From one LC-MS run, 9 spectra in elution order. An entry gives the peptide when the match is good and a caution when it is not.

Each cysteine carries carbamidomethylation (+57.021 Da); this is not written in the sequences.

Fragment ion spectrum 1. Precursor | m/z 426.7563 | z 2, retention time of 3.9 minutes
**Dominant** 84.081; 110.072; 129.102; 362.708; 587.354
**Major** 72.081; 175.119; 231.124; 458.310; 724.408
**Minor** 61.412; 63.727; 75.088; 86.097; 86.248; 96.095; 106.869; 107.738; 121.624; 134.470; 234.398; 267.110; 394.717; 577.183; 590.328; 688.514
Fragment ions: [(175.12, "y1 +R"), (458.31, "y4 +AVI"), (587.35, "y5 +E"), (724.41, "y6 +H"), (362.71, "y6++"), (267.11, "int. HE"), (72.08, "Imm-V"), (84.08, "Imm-K-NH3"), (86.10, "Imm-L/I"), (110.07, "Imm-H")]
Candidate peptides: {"KHEAVIR": 0.80}

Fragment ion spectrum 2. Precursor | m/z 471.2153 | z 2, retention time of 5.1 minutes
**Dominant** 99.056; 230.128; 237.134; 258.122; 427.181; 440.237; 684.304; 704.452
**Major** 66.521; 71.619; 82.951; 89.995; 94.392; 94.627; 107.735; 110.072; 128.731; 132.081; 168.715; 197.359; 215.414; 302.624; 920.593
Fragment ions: nothing assigned
Candidate peptides: no confident match

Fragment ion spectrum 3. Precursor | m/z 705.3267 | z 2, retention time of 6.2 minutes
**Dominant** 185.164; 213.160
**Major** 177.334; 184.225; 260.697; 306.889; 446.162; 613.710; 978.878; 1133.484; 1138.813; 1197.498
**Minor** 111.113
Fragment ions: [(1197.50, "y10"), (213.16, "b2 +IV"), (185.16, "a2")]
Candidate peptides: {"IVTDEDEKAM[+15.9949]DK": 0.55}

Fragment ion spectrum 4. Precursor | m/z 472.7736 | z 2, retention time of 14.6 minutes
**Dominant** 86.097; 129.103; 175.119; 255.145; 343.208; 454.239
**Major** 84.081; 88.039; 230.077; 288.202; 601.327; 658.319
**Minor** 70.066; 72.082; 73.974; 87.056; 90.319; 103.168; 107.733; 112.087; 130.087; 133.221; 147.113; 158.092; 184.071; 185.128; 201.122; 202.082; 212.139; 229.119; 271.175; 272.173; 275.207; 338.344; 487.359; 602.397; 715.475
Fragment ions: [(147.11, "y1 +K"), (275.21, "y2 +K"), (487.36, "y4 +IV"), (602.40, "y5 +D"), (715.48, "y6 +I"), (230.08, "b2 +ND"), (129.10, "y1-H2O"), (130.09, "y1-NH3"), (87.06, "a1"), (202.08, "a2"), (72.08, "Imm-V"), (84.08, "Imm-K-NH3"), (86.10, "Imm-L/I"), (88.04, "Imm-D")]
Candidate peptides: {"NDIDIVKK": 0.90}
Elemental formula: C41H73N11O14
Intensity explained: 39%

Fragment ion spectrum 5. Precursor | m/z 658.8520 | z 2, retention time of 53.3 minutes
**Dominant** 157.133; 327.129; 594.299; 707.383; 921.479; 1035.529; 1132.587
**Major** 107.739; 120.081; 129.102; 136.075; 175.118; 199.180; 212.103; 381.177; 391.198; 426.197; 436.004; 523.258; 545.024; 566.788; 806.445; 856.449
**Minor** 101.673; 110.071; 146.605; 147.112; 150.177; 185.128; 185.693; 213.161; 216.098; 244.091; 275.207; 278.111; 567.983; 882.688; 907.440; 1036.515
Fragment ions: nothing assigned
Candidate peptides: no confident match

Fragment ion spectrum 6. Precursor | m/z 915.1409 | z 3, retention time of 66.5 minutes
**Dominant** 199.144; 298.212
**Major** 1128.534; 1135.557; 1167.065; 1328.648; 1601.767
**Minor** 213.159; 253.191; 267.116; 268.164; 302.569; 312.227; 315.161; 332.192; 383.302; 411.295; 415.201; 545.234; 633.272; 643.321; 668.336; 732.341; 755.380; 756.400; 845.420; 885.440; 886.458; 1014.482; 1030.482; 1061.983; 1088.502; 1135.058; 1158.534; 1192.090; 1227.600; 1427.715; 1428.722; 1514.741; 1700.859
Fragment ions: nothing assigned
Candidate peptides: unidentified

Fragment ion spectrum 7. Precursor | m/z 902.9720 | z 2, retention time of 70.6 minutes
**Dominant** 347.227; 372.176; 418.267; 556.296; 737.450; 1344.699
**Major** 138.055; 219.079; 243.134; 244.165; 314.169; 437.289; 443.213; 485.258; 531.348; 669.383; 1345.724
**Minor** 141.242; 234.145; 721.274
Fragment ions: nothing assigned
Candidate peptides: none found

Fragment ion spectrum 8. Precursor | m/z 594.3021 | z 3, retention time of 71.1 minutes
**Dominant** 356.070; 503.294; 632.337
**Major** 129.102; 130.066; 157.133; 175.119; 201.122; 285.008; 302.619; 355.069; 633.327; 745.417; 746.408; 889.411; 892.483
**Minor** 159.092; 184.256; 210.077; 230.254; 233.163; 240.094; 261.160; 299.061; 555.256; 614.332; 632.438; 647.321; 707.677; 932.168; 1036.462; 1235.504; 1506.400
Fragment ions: [(175.12, "y1 +R"), (1036.46, "y8"), (201.12, "b2 +LS"), (745.42, "b7")]
Candidate peptides: {"LSSIRTSPM[+15.9949]M[+15.9949]EVIER": 0.30}

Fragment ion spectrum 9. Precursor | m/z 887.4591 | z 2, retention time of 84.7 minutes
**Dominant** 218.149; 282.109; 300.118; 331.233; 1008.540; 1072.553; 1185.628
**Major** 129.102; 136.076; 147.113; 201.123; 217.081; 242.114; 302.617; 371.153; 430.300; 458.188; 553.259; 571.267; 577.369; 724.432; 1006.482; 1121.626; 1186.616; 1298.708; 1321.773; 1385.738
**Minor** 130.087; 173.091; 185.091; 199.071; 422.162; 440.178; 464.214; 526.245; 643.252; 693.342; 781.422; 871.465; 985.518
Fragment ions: nothing assigned
Candidate peptides: no confident match

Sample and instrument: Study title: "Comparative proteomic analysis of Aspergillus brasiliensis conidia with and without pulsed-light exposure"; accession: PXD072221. The material is from Aspergillus brasiliensis CBS 101740. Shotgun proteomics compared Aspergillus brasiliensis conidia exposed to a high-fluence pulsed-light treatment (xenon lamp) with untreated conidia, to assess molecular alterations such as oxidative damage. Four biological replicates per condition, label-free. Experimental condition: strain: CBS 101740; material: conidia; treatment: untreated control; dose: 0 J/cm2. Digest: trypsin. Recorded on Q Exactive HF.